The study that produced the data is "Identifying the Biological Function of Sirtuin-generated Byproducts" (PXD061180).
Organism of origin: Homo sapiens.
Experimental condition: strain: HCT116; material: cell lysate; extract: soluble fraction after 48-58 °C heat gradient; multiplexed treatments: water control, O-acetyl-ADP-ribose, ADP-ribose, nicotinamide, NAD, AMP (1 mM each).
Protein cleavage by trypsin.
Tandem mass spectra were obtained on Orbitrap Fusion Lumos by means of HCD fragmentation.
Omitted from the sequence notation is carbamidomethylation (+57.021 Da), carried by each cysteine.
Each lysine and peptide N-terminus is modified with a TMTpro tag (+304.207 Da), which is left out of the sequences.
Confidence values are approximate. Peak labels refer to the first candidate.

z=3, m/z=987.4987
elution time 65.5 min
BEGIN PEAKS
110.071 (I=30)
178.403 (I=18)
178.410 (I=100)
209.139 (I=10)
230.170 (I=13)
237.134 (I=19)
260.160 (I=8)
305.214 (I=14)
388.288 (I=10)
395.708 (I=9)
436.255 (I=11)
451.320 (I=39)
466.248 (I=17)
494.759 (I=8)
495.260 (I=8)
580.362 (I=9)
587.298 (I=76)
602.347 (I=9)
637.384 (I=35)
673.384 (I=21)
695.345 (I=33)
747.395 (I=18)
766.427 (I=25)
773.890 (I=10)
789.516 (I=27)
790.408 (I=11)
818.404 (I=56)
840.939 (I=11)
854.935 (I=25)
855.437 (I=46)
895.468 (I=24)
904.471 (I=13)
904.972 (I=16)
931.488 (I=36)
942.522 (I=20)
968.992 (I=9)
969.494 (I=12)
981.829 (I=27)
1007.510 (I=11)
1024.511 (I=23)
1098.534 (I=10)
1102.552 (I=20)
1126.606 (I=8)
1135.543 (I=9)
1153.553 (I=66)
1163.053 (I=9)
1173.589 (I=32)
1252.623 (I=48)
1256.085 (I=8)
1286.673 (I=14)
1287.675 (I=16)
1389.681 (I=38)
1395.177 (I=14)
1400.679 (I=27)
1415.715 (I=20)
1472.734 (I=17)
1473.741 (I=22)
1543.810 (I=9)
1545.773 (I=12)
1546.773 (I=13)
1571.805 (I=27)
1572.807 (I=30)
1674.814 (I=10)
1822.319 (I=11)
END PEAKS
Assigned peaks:
* 110.071 = imm(H)
* 209.139 = VH-CO internal
* 237.134 = VH internal
* 305.214 = intact tag
* 436.255 = b1
* 451.320 = y1
* 580.362 = y2
* 637.384 = y3
* 695.345 = y9^2
* 766.427 = y4
* 790.408 = a5
* 818.404 = b5
* 854.935 = b14^2
* 855.437 = b14^2 isotope
* 895.468 = y5
* 904.471 = b15^2
* 904.972 = b15^2 isotope
* 931.488 = b6
* 968.992 = b16^2
* 969.494 = b16^2 isotope
* 981.829 = precursor-NH3^3
* 1024.511 = y6
* 1102.552 = b8
* 1135.543 = y7-H2O
* 1153.553 = y7
* 1173.589 = b9
* 1252.623 = y8
* 1286.673 = b10
* 1287.675 = b10 isotope
* 1389.681 = y9
* 1415.715 = b11
* 1472.734 = b12
* 1473.741 = b12 isotope
* 1543.810 = a13
* 1545.773 = y11
* 1546.773 = y11 isotope
* 1571.805 = b13
* 1572.807 = b13 isotope
* 1674.814 = y12
Rank 1: MEN[Ammonia-loss]GVLGNALEGVHVEEEEGEK
Match confidence: 70%